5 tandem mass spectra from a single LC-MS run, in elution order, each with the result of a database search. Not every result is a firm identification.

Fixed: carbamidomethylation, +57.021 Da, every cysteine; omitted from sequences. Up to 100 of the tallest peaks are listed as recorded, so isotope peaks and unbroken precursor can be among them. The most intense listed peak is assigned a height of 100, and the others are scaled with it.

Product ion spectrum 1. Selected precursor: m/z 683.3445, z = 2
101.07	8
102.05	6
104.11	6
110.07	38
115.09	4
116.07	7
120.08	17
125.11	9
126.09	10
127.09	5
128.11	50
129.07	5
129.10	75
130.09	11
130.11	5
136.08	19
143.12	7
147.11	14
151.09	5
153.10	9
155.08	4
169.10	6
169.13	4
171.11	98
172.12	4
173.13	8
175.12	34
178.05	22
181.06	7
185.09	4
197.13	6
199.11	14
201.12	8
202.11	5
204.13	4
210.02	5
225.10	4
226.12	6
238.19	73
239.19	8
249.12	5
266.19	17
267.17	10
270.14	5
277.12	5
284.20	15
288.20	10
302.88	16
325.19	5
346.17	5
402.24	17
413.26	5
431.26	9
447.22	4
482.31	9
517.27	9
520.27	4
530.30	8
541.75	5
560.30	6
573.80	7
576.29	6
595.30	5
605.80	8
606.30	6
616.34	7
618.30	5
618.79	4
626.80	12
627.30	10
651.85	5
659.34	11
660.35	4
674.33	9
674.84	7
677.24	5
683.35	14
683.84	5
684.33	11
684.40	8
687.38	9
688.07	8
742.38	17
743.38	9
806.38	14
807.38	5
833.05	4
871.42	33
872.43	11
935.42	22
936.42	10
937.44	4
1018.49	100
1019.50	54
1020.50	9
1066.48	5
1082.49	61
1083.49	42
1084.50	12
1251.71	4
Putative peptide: IK[Acetyl]FEM[Oxidation]EQNLR (prob. 55%); else [Acetyl]-IKFEM[Oxidation]EQNLR (prob. 45%)
Protein: Keratin, type I cytoskeletal 9 (KRT9, P35527)
Precursor neutral mass: 1364.674 Da
Fragment assignments (top candidate): imm(Q) (101.07); imm(E) (102.05); imm(F) (120.08); imm(K(ac)-NH3) (126.09); imm(K(ac)) (143.12); y1 (175.12); b2-H2O (266.19); b2-NH3 (267.17); b2 (284.20); y2 (288.20); y3 (402.24); b3-H2O (413.26); b3 (431.26); internal-K[Acetyl]FE (447.22); y4 (530.30); y8++ (541.75); b4 (560.30); y9++ (626.80); y9++ 13C (627.30); y5 (659.34); y5 13C (660.35); parent-H2O++ (674.33); parent-H2O++ 13C (674.84); parent++ (683.35); parent++ 13C (683.84); y6-CH4SO (742.38); y6-CH4SO 13C (743.38); y6 (806.38); y6 13C (807.38); y7-CH4SO (871.42); y7-CH4SO 13C (872.43); y7 (935.42); y7 13C (936.42); y8-CH4SO (1018.49); y8-CH4SO 13C (1019.50); y8-CH4SO 13C2 (1020.50); y8 (1082.49); y8 13C (1083.49); y8 13C2 (1084.50)

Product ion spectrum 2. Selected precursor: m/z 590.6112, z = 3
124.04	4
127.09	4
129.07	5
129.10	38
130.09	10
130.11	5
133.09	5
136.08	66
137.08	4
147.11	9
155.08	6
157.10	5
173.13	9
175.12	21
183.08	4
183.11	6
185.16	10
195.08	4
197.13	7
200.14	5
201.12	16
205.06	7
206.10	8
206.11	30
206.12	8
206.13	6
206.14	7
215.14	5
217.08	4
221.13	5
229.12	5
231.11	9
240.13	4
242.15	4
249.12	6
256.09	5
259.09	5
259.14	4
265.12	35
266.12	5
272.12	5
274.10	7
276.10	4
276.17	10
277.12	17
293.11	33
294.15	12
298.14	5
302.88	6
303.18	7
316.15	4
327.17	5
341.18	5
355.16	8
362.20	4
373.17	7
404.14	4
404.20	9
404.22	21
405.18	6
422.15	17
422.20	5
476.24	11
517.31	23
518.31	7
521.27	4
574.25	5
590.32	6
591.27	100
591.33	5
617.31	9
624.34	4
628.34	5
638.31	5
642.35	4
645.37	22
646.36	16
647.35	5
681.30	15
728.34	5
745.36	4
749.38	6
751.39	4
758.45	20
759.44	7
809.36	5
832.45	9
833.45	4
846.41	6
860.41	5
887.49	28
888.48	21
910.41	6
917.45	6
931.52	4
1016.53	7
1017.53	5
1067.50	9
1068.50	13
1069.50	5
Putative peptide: VGDTVLGM[Oxidation]ATQCVQM[Oxidation]K (prob. 99%)
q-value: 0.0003
Protein: Protein argonaute-2 (Ago2, Q8CJG0)
Precursor neutral mass: 1768.812 Da
Fragment assignments: a2 (129.10); y1-NH3 (130.09); a2 13C (130.11); y1 (147.11); b2 (157.10); b3 (272.12); y2-NH3 (277.12); y2 (294.15); b4-H2O (355.16); b4 (373.17); y3-H2O (404.20); y6++ (405.18); y3 (422.20); y4 (521.27); y5-CH4SO (617.31); b7-H2O (624.34); b7 (642.35); y5 (681.30); y6-CH4SO (745.36); y6 (809.36); y7-CH4SO (846.41); b9 (860.41); y7 (910.41); y8-CH4SO (917.45)

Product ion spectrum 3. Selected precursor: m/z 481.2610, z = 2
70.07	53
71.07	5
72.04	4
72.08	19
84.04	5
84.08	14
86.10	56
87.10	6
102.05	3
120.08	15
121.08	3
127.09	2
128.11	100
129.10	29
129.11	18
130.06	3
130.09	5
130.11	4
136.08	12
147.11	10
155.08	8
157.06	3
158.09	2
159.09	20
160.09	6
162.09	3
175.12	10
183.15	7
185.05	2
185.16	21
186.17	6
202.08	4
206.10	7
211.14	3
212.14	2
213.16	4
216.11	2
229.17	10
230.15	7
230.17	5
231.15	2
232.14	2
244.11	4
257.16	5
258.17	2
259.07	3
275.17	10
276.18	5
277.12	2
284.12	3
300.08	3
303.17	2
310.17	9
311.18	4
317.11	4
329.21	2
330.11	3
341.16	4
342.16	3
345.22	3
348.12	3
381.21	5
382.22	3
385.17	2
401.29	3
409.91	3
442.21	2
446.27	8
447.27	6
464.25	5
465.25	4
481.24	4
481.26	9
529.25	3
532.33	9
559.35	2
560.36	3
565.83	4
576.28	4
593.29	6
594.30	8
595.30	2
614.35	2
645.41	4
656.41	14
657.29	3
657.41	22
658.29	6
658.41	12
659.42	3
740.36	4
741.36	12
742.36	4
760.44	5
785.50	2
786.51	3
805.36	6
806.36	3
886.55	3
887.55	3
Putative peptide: SNDLMLLR (prob. 99%)
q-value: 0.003
Precursor neutral mass: 960.507 Da
Fragment assignments: imm(L/I) (86.10); imm(L/I) 13C (87.10); y1-NH3 (158.09); y1 (175.12); b2-NH3 (185.05); b2 (202.08); b3-NH3 (300.08); b3 (317.11); y3 (401.29); parent++ (481.26); y4 (532.33); y5 (645.41); b6-NH3 (657.29); y6 (760.44)
Apparently also in the isolation window: LVPGWTKPITIGR/3 at m/z 479.96, with b2 (213.16); y2 (232.14); y3 (345.22); y4 (446.27); y5 (559.35); y6 (656.41)

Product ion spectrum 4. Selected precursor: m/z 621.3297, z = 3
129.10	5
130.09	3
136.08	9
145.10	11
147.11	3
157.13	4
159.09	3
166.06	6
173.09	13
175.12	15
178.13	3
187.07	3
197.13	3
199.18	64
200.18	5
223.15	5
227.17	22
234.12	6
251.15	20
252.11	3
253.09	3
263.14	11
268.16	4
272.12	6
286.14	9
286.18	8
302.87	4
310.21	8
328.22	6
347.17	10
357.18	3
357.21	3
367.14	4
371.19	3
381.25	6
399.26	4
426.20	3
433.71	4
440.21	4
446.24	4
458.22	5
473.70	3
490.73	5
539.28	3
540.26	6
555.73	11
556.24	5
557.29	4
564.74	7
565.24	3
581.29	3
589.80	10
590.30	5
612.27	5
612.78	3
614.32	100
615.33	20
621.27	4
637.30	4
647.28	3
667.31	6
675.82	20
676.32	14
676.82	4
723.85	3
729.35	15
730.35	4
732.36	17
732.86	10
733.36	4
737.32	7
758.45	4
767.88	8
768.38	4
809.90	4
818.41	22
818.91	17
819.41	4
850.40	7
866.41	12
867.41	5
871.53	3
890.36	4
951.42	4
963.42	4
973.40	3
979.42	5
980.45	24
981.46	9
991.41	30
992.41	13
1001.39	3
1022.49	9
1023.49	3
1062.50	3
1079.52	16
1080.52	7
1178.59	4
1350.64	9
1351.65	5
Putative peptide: LITAIGDVVNHDPAVGDR (prob. 99%)
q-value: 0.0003
Protein: Glycogen phosphorylase, muscle form (Pygm, Q9WUB3)
Precursor neutral mass: 1860.967 Da
Fragment assignments: internal-TA-CO (145.10); internal-TA (173.09); y1 (175.12); a2 (199.18); a2 13C (200.18); b2 (227.17); internal-NH (252.11); internal-HD (253.09); internal-PAV (268.16); internal-GDV (272.12); internal-IGD (286.14); internal-ITA (286.18); b3-H2O (310.21); b3 (328.22); y3 (347.17); internal-AIGD (357.18); internal-NHD (367.14); internal-GDVV (371.19); b4-H2O (381.25); b4 (399.26); y8++ (433.71); internal-PAVGD (440.21); y4 (446.24); y9++ (490.73); y10++ (540.26); y11-NH3++ (581.29); y11++ (589.80); y11++ 13C (590.30); y6 (614.32); y6 13C (615.33); y13-NH3++ (667.31); y13++ (675.82); y13++ 13C (676.32); y13++ 13C2 (676.82); y14-NH3++ (723.85); y7 (729.35); y7 13C (730.35); y14++ (732.36); y14++ 13C (732.86); y14++ 13C2 (733.36); y15++ (767.88); y15++ 13C (768.38); y16-NH3++ (809.90); y16++ (818.41); y16++ 13C (818.91); y16++ 13C2 (819.41); y8 (866.41); y8 13C (867.41); y9-NH3 (963.42); y9 (980.45); y9 13C (981.46); y10-NH3 (1062.50); y10 (1079.52); y10 13C (1080.52); y11 (1178.59); y13 (1350.64); y13 13C (1351.65)

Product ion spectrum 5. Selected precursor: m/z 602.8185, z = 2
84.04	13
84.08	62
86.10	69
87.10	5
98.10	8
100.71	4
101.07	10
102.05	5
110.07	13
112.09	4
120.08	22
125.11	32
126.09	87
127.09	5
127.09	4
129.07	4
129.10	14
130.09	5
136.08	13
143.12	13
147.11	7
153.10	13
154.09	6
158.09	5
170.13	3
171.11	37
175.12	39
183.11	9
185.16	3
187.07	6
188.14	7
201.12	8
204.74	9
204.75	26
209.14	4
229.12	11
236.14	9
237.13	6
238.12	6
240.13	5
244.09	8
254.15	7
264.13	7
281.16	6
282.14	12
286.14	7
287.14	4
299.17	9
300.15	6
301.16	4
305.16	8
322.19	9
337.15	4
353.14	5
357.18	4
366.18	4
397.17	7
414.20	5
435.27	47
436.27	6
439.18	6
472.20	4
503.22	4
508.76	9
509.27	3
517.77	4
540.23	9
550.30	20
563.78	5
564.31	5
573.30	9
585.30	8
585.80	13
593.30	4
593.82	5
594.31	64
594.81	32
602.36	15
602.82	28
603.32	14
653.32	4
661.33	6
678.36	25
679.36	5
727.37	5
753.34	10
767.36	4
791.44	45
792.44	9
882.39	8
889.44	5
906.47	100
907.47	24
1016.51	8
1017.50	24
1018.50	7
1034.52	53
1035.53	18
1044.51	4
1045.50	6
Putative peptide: [Acetyl]-KQDLQDLFR (prob. 99%)
Protein: Carnitine O-palmitoyltransferase 1, muscle isoform (Cpt1b, Q924X2)
Precursor neutral mass: 1203.622 Da
Fragment assignments: imm(Q-NH3) (84.04); imm(K-NH3) (84.08); imm(L/I) (86.10); imm(L/I) 13C (87.10); imm(Q) (101.07); imm(R-NH3) (112.09); imm(F) (120.08); a1 (143.12); y1-NH3 (158.09); b1 (171.11); y1 (175.12); internal-DL-CO (201.12); internal-DL (229.12); internal-QD (244.09); b2-H2O (281.16); b2-NH3 (282.14); b2 (299.17); y2-NH3 (305.16); y2 (322.19); internal-QDL (357.18); b3-NH3 (397.17); b3 (414.20); y3 (435.27); y3 13C (436.27); internal-DLQD (472.20); y8-H2O++ (508.76); y8-H2O++ 13C (509.27); y8++ (517.77); y4 (550.30); parent-H2O++ (593.82); parent-NH3++ (594.31); parent-NH3++ 13C (594.81); parent++ (602.82); parent++ 13C (603.32); y5-NH3 (661.33); y5 (678.36); y5 13C (679.36); b6-NH3 (753.34); y6 (791.44); y6 13C (792.44); y7-NH3 (889.44); y7 (906.47); y7 13C (907.47); y8-H2O (1016.51); y8-NH3 (1017.50); y8-NH3 13C (1018.50); y8 (1034.52); y8 13C (1035.53)

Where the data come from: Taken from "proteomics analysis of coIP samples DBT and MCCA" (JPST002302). organism=Mus musculus. The proteins were cleaved with trypsin. Instrument used: Q Exactive. Fragmentation used: HCD.